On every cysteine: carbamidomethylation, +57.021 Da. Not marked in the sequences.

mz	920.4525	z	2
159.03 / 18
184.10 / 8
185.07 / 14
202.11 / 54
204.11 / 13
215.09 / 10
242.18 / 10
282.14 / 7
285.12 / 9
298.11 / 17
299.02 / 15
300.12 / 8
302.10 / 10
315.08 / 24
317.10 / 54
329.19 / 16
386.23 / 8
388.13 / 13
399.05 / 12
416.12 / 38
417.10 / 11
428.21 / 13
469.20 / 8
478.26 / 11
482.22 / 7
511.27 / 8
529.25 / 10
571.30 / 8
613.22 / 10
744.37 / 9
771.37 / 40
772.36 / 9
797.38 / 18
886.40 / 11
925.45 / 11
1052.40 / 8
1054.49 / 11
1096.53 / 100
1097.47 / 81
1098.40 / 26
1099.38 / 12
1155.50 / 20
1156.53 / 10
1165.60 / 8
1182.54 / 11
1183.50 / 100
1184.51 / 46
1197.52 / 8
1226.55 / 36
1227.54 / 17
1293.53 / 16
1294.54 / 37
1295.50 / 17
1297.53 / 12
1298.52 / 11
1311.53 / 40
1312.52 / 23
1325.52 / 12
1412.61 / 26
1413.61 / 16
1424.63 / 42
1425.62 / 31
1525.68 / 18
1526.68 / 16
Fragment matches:
1096.53	y10
1183.50	y11
1097.47	y10+i
202.11	b2
317.10	b3
1184.51	y11+i
1424.63	y13
771.37	y7
1311.53	y12
416.12	b4
1294.54	y12-NH3
1425.62	y13+i
1312.52	y12+i
1295.50	y12-NH3+i
185.07	b2-NH3
388.13	a4
399.05	b4-NH3
886.40	y8
417.10	b4+i
529.25	b5
1156.53	b11
613.22	y5
744.37	b7
772.36	y7+i
1165.60	y11-H2O
184.10	b2-H2O
511.27	b5-H2O
1052.40	b10-NH3
Candidates:
  NSDVLQSPLDSAAR[Label:13C(6)15N(4)]DEL [very high, 99%]
Chemical formula: C69[13C]6H124N18[15N]4O31 | Calculated mass: 1838.8886 Da

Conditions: The origin of the sample is Homo sapiens. MS/MS acquired on Orbitrap Fusion. Low-resolution MS/MS; allow 0.5 m/z on fragment masses.